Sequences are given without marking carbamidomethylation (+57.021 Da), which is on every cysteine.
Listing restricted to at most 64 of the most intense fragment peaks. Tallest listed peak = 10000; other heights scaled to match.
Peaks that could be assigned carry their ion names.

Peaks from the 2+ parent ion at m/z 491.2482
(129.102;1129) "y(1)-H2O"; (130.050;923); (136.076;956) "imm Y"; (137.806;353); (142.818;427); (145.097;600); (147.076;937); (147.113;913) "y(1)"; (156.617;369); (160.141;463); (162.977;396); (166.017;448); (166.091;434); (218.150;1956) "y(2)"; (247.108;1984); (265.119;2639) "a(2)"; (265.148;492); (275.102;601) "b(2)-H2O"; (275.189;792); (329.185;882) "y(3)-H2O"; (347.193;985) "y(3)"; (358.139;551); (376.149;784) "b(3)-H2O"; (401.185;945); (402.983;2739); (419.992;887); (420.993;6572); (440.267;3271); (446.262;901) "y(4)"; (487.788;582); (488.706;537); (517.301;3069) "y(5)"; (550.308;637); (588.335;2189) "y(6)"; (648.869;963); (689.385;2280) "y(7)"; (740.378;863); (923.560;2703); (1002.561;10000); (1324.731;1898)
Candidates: {"EYTAAVEAK": "99%"}
Elemental formula: C43H68N10O16 | Calculated mass: 980.4815 Da | Precursor mass error: +0.4 ppm | Bonds covered: 7 of 8 | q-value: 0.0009 | Precursor neutral mass: 980.482 Da

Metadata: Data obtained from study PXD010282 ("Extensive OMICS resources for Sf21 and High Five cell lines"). Species listed for the study: Spodoptera frugiperda and Trichoplusia ni. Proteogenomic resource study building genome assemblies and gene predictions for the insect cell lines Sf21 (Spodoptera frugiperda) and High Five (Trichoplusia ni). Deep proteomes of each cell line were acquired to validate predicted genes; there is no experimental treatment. The enzyme used for digestion was trypsin. Fragment m/z values are singly charged equivalents where a charge could be assigned, and as recorded otherwise.